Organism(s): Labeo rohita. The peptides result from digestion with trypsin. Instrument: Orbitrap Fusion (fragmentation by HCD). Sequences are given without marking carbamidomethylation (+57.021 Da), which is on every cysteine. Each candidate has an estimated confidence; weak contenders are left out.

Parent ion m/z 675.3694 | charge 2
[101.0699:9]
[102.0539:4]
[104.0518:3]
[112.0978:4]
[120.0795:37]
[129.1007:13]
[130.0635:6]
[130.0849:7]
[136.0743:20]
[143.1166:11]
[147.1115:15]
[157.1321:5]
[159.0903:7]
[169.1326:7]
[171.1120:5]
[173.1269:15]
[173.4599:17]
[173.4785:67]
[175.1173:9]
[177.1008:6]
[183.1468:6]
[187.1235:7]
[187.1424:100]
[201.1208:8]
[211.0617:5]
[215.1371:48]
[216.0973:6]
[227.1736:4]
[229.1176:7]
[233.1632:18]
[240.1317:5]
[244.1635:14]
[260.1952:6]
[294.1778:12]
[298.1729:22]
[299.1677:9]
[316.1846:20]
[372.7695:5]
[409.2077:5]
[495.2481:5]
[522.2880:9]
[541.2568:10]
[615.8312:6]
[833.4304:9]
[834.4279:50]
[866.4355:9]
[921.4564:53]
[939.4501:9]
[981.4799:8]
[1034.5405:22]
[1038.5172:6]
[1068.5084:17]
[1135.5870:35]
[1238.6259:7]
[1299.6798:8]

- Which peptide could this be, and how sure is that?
  TLTLSPNTIDFK, 99%

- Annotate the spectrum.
    147.1115 y1
  294.1778 y2
  409.2077 y3
  522.2880 y4
  834.4279 y7
  921.4564 y8
  1034.5405 y9
  1135.5870 y10
  215.1371 b2
  316.1846 b3
  129.1007 y1-H2O
  130.0849 y1-NH3
  615.8312 y11-H2O^2+
  298.1729 b3-H2O
  187.1424 a2
  173.1269 int(LS-CO)
  201.1208 int(LS)
  216.0973 int(NT)
  229.1176 int(ID)
  541.2568 int(PNTID)
  120.0795 imm. F

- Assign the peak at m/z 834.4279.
  Ion: y7. m/z: 834.4279. Corresponds to the last 7 residues (PNTIDFK), charge 1+.